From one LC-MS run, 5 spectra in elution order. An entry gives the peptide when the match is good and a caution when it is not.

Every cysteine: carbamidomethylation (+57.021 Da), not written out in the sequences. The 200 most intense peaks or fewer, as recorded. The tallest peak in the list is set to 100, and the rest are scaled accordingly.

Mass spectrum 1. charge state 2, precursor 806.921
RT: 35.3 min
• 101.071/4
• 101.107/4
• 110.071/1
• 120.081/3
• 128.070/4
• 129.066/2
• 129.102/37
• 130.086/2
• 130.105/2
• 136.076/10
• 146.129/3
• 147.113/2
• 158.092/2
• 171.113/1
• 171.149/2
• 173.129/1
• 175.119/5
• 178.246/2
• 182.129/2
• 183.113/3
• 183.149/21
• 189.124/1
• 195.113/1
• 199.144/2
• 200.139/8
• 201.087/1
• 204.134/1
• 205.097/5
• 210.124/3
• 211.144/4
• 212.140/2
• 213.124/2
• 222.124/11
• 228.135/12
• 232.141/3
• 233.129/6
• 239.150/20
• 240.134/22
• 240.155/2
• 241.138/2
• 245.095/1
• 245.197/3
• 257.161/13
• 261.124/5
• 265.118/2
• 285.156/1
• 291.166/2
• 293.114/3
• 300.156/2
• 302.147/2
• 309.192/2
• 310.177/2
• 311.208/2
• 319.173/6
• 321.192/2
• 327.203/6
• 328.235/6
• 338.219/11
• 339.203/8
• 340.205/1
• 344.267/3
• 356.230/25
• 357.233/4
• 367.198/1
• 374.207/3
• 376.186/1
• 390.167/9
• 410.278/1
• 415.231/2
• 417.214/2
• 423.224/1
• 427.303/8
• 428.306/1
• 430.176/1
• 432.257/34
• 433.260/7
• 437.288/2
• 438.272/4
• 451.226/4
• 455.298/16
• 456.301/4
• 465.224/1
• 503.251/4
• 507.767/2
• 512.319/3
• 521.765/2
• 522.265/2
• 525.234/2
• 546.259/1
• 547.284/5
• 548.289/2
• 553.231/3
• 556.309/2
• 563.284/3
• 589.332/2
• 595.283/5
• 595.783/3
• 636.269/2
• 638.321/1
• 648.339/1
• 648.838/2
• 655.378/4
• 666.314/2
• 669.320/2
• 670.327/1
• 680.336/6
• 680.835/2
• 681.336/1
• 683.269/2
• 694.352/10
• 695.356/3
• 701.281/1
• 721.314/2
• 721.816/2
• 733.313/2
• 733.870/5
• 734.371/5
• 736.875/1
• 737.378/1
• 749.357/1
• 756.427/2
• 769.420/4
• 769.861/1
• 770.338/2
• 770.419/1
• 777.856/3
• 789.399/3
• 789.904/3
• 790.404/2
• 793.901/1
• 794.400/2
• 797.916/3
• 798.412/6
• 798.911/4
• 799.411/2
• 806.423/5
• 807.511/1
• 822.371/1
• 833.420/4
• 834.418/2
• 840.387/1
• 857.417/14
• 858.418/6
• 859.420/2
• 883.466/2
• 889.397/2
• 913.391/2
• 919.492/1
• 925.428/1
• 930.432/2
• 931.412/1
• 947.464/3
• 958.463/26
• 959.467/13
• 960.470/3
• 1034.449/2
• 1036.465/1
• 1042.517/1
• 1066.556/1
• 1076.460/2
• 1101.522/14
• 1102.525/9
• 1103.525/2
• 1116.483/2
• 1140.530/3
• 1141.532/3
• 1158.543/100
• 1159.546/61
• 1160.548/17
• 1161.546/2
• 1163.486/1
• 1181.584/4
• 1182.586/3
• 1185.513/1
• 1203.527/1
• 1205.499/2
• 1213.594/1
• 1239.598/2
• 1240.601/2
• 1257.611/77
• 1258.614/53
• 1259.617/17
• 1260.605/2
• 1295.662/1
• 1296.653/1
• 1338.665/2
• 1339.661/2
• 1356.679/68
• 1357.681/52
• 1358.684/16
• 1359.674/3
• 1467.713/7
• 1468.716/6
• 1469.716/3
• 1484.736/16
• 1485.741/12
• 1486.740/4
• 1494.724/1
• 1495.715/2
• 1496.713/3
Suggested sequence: KQVVGE[Methyl]TYFDLSGR
Reliability: high, 90%
Backbone bonds with an ion: 13 of 13
Stretches of unproven order: none
Interpreted peaks: 175.119 y(1), 232.141 y(2), 319.173 y(3), 432.257 y(4), 547.284 y(5), 694.352 y(6), 857.417 y(7), 958.463 y(8), 1101.522 y(9), 1158.543 y(10), 1257.611 y(11), 1356.679 y(12), 1484.736 y(13), 257.161 b(2), 356.230 b(3), 455.298 b(4), 512.319 b(5), 655.378 b(6), 756.427 b(7), 919.492 b(8), 1066.556 b(9), 1181.584 b(10), 158.092 y(1)-17, 302.147 y(3)-17, 415.231 y(4)-17, 840.387 y(7)-17, 1140.530 y(10)-18, 1239.598 y(11)-18, 1338.665 y(12)-18, 1467.713 y(13)-17, 733.870 y(13)-18^2, 239.150 b(2)-18, 240.134 b(2)-17, 338.219 b(3)-18, 339.203 b(3)-17, 437.288 b(4)-18, 438.272 b(4)-17, 101.107 a(1), 328.235 a(3), 427.303 a(4), 797.916 p-18^2, 798.412 p-17^2, 171.149 int VV-28, 199.144 int VV, 200.139 int QV-28, 201.087 int GE[Methyl], 228.135 int QV, 265.118 int TY, 300.156 int VGE[Methyl], 327.203 int QVV, 376.186 int FDL, 101.071 imm. Q, 120.081 imm. F, 136.076 imm. Y, 240.155 b(2)-18 iso1, 241.138 b(2)-17 iso1, 340.205 b(3)-17 iso1, 357.233 b(3) iso1, 428.306 a(4) iso1, 433.260 y(4) iso1, 456.301 b(4) iso1, 548.289 y(5) iso1, 695.356 y(6) iso1, 734.371 y(13)-18^2 iso1, 798.911 p-17^2 iso1, 799.411 p-17^2 iso2, 858.418 y(7) iso1, 859.420 y(7) iso2, 959.467 y(8) iso1, 960.470 y(8) iso2, 1102.525 y(9) iso1, 1103.525 y(9) iso2, 1141.532 y(10)-18 iso1, 1159.546 y(10) iso1, 1160.548 y(10) iso2, 1161.546 y(10) iso3, 1182.586 b(10) iso1, 1240.601 y(11)-18 iso1, 1258.614 y(11) iso1, 1259.617 y(11) iso2, 1339.661 y(12)-18 iso1, 1357.681 y(12) iso1, 1358.684 y(12) iso2, 1468.716 y(13)-17 iso1, 1469.716 y(13)-17 iso2, 1485.741 y(13) iso1, 1486.740 y(13) iso2

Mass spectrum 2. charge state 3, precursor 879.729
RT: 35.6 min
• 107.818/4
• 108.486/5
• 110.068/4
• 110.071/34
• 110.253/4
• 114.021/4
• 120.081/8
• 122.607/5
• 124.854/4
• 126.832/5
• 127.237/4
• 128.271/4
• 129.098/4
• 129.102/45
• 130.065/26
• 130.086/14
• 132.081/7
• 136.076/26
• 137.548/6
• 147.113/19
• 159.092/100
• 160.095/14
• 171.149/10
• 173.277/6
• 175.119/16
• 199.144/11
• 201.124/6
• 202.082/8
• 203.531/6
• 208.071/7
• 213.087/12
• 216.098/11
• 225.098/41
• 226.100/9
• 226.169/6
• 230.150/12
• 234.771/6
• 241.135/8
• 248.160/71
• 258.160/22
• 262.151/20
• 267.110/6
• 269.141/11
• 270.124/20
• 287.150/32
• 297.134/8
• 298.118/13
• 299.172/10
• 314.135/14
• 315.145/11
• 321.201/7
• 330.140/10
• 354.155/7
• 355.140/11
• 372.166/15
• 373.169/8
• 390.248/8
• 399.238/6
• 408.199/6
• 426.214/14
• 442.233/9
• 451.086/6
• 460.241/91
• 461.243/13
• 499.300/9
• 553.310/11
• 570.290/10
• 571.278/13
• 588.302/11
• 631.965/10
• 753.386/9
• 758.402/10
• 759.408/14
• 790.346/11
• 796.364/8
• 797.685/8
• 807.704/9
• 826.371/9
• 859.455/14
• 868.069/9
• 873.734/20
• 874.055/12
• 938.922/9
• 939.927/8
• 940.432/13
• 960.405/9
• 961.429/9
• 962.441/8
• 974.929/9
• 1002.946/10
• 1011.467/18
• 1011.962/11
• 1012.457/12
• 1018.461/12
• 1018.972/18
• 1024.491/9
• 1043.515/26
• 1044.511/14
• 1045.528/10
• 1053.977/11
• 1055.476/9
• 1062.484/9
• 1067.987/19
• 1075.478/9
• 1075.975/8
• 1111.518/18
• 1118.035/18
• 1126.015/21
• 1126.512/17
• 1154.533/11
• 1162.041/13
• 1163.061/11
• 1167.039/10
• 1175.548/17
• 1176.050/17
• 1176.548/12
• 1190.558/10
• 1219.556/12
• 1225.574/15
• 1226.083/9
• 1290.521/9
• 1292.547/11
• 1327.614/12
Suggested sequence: QWGVQCTGEYTHEW[Oxidation]TGLQPDTK
Reliability: low, 60%
Competing matches: QWGVQCTGEYTH[Oxidation]EWTGLQPDTK - very low, 5%
Too few site-determining ions to place the modification firmly.
Interpreted peaks (first sequence): 147.113 y(1), 248.160 y(2), 460.241 y(4), 588.302 y(5), 758.402 y(7), 859.455 y(8), 1190.558 y(10), 1327.614 y(11), 796.364 y(13)^2, 1162.041 y(20)^2, 315.145 b(2), 372.166 b(3), 129.102 y(1)-18, 130.086 y(1)-17, 230.150 y(2)-18, 442.233 y(4)-18, 570.290 y(5)-18, 571.278 y(5)-17, 1043.515 y(9)-18, 1075.478 y(18)-17^2, 297.134 b(2)-18, 298.118 b(2)-17, 354.155 b(3)-18, 355.140 b(3)-17, 1292.547 b(11)-18, 960.405 b(16)-17^2, 287.150 a(2), 873.734 p-18^3, 874.055 p-17^3, 213.087 int PD, 267.110 int HE, 299.172 int GLQ, 314.135 int PDT, 110.071 imm. H, 136.076 imm. Y, 159.092 imm. W, 160.095 imm. W iso1, 373.169 b(3) iso1, 461.243 y(4) iso1, 1044.511 y(9)-18 iso1, 1075.975 y(18)-17^2 iso1

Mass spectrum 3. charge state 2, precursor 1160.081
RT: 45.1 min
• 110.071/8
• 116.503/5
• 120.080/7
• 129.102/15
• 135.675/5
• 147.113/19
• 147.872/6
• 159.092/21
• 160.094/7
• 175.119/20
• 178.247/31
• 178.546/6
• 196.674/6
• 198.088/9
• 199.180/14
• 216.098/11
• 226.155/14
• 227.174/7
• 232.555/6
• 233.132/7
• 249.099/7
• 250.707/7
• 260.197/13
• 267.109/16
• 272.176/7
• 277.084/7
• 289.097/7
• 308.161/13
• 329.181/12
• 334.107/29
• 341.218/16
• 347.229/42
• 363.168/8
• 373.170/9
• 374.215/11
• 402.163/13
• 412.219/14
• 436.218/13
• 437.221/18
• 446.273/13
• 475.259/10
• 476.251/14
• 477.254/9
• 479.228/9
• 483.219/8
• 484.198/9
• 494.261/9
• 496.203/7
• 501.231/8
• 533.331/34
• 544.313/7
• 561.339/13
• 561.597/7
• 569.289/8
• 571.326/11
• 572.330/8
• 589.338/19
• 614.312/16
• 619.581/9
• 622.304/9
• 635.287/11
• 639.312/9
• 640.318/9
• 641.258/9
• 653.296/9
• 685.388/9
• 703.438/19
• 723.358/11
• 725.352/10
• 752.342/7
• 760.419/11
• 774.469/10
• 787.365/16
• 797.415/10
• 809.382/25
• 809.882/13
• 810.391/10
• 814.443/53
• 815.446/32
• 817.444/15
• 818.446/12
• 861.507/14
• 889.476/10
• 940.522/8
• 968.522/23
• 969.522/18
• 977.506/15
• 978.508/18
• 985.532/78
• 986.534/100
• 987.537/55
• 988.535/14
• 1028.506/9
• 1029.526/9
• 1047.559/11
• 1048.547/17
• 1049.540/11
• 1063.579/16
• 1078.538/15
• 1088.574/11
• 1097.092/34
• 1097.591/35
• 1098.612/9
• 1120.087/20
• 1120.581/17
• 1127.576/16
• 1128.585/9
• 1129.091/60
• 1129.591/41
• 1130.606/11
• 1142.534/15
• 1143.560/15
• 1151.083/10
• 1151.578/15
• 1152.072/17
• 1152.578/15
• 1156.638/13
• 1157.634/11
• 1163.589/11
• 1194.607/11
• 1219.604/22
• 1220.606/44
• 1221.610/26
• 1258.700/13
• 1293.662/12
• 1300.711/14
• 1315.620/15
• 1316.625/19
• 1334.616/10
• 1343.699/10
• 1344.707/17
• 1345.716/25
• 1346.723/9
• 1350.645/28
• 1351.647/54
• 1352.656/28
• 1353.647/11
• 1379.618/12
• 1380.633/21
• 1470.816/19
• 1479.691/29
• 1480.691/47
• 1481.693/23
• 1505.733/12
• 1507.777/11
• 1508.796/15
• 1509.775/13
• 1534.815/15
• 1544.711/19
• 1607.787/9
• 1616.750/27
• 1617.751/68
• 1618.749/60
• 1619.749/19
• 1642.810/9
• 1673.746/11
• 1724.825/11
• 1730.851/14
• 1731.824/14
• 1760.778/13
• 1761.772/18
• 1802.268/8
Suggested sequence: LLNTFIHEMGN[Deamidated]AYPELTAQR
Reliability: very high, 98%
Backbone bonds with an ion: 15 of 19
Source protein: Alanine--tRNA ligase (alaS, A0AAD1BIR5)
Stretches of unproven order: T4-F5, P14-E15, A18-Q19
Interpreted peaks: 175.119 y(1), 374.215 y(3), 475.259 y(4), 814.443 y(7), 977.506 y(8), 1048.547 y(9), 1163.589 y(10), 1220.606 y(11), 1351.647 y(12), 1480.691 y(13), 1617.751 y(14), 809.382 y(14)^2, 1730.851 y(15), 227.174 b(2), 341.218 b(3), 589.338 b(5), 968.522 b(8), 1505.733 b(13), 1731.824 b(15), 797.415 y(7)-17, 1334.616 y(12)-17, 571.326 b(5)-18, 685.388 b(6)-17, 199.180 a(2), 1151.083 p-18^2, 363.168 int NTF, 476.251 int LNTF, 110.071 imm. H, 120.080 imm. F, 477.254 int LNTF iso1, 572.330 b(5)-18 iso1, 809.882 y(14)^2 iso1, 815.446 y(7) iso1, 969.522 b(8) iso1, 978.508 y(8) iso1, 1151.578 p-18^2 iso1, 1152.072 p-18^2 iso2, 1152.578 p-18^2 iso3, 1221.610 y(11) iso1, 1352.656 y(12) iso1, 1481.693 y(13) iso1, 1618.749 y(14) iso1, 1619.749 y(14) iso2

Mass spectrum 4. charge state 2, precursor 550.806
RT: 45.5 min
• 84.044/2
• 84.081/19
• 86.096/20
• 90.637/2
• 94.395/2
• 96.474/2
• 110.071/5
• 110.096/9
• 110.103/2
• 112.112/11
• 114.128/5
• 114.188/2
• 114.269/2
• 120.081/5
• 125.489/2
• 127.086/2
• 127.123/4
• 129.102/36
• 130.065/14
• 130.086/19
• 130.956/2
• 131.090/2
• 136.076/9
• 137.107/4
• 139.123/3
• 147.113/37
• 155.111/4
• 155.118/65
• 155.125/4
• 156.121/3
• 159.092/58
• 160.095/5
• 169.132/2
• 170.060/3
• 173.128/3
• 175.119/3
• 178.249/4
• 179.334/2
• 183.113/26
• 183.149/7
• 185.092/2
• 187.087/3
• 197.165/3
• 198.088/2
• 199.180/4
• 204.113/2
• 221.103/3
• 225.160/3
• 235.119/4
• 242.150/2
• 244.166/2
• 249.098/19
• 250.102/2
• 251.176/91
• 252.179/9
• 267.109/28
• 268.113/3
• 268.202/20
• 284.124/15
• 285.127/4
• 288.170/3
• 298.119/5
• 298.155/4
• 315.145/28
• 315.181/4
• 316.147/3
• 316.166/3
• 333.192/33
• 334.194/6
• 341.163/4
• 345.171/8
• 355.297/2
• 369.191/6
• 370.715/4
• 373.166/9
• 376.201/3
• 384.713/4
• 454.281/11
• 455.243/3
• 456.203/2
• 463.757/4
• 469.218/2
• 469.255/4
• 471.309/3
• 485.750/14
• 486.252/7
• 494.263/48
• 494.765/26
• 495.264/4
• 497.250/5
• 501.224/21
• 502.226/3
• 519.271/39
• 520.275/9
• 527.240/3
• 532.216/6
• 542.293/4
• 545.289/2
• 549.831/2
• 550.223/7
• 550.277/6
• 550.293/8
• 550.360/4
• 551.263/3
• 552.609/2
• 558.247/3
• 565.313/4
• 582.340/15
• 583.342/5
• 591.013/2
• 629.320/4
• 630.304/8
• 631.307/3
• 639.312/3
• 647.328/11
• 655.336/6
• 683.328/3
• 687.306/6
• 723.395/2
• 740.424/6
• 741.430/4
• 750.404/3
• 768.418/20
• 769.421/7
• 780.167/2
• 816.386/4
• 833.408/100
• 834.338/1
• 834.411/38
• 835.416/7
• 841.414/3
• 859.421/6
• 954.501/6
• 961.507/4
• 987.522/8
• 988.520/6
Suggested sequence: [Delta:H(2)C(2)]-IKWQWWK
Reliability: high, 85%
Backbone bonds with an ion: 6 of 6
Stretches of unproven order: none
Interpreted peaks: 147.113 y(1), 333.192 y(2), 519.271 y(3), 647.328 y(4), 833.408 y(5), 961.507 y(6), 268.202 b(2), 454.281 b(3), 582.340 b(4), 768.418 b(5), 384.713 b(5)^2, 954.501 b(6), 129.102 y(1)-18, 130.086 y(1)-17, 315.181 y(2)-18, 316.166 y(2)-17, 629.320 y(4)-18, 630.304 y(4)-17, 816.386 y(5)-17, 251.176 b(2)-17, 565.313 b(4)-17, 750.404 b(5)-18, 376.201 b(5)-17^2, 112.112 a(1), 740.424 a(5), 542.293 p-17^2, 315.145 int WQ, 345.171 int WW-28, 373.166 int WW, 501.224 int WQW, 687.306 int WQWW, 84.044 imm. Q-17, 84.081 imm. K-17, 86.096 imm. L/I, 159.092 imm. W, 131.090 y(1)-17 iso1, 160.095 imm. W iso1, 252.179 b(2)-17 iso1, 316.147 int WQ iso1, 334.194 y(2) iso1, 502.226 int WQW iso1, 520.275 y(3) iso1, 583.342 b(4) iso1, 631.307 y(4)-17 iso1, 741.430 a(5) iso1, 769.421 b(5) iso1, 834.411 y(5) iso1, 835.416 y(5) iso2

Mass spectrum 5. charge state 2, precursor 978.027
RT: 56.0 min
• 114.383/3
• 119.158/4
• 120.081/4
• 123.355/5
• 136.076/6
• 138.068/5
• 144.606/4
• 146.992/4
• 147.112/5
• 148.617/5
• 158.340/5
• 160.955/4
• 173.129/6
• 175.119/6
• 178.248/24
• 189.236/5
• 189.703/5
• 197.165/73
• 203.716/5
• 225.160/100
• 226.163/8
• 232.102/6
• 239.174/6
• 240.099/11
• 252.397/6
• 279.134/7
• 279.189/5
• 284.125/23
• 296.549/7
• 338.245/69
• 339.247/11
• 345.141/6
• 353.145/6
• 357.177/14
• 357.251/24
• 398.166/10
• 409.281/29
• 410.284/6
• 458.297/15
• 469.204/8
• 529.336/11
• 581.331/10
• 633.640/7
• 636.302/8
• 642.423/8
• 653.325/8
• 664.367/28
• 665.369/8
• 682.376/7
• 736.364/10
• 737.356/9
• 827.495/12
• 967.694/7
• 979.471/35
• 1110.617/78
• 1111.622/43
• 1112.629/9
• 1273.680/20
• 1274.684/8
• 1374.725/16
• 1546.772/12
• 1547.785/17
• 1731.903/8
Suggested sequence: [Delta:H(2)C(2)]-VVLAGDTYPADNALATPLK
Reliability: high, 85%
Backbone bonds with an ion: 12 of 18
Stretches of unproven order: V1-V2, G5-D6, P9-D11, N12-A13, P17-L18
Interpreted peaks: 147.112 y(1), 357.251 y(3), 458.297 y(4), 529.336 y(5), 642.423 y(6), 827.495 y(8), 1110.617 y(11), 1273.680 y(12), 1374.725 y(13), 1546.772 y(15), 225.160 b(2), 338.245 b(3), 409.281 b(4), 581.331 b(6), 682.376 b(7), 664.367 b(7)-18, 197.165 a(2), 284.125 int PAD, 345.141 int AGDT, 357.177 int LAGD, 398.166 int PADN, 469.204 int PADNA, 136.076 imm. Y, 226.163 b(2) iso1, 339.247 b(3) iso1, 410.284 b(4) iso1, 665.369 b(7)-18 iso1, 1111.622 y(11) iso1, 1112.629 y(11) iso2, 1274.684 y(12) iso1, 1547.785 y(15) iso1

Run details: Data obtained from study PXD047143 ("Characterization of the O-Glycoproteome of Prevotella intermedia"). The sample is from Prevotella intermedia ATCC 25611 = DSM 20706. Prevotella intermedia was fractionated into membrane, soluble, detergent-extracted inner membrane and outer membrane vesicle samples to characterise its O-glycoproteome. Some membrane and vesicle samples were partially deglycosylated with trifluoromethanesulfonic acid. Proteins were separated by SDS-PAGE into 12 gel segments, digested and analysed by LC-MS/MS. Conditions of this sample: strain: ATCC 25611. Digestion protease: trypsin. Data were collected on Orbitrap Fusion Lumos.